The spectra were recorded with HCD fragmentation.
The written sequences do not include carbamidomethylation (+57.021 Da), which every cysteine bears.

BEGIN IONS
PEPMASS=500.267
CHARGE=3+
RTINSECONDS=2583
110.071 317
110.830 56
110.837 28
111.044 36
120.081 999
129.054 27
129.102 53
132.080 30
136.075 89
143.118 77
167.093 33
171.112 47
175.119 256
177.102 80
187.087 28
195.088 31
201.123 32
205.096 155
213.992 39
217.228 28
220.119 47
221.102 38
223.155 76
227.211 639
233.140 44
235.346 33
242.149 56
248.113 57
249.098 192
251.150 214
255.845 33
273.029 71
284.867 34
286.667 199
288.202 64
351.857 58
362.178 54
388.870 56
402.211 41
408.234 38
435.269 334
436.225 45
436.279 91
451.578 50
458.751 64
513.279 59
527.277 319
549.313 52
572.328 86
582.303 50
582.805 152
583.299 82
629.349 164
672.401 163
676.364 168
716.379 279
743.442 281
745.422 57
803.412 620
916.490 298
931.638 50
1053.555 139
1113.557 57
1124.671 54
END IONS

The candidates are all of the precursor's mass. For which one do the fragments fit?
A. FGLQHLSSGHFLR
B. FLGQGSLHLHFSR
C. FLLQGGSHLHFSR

The answer is A, FGLQHLSSGHFLR. In terms of matched b and y ions, the counts are 16 for A, 4 for B and 2 for C.

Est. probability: 99%
Fragment annotation:
ion	m/z
imm H	110.071
imm F	120.081
int. GL-CO	143.118
int. GH-CO	167.093
int. GL	171.112
y1	175.119
a2	177.102
b2-H2O	187.087
int. GH	195.088
int. LS	201.123
b2	205.096
int. HL-CO	223.155
int. LQ	242.149
int. HL	251.150
y4++	286.667
y2	288.202
y7++	402.211
y3	435.269
int. GLQH	436.225
y8++	458.751
y9++	527.277
y4	572.328
y10-H2O++	582.303
b5	583.299
y5	629.349
y12++	676.364
y6	716.379
y7	803.412
y8	916.490
y9	1053.555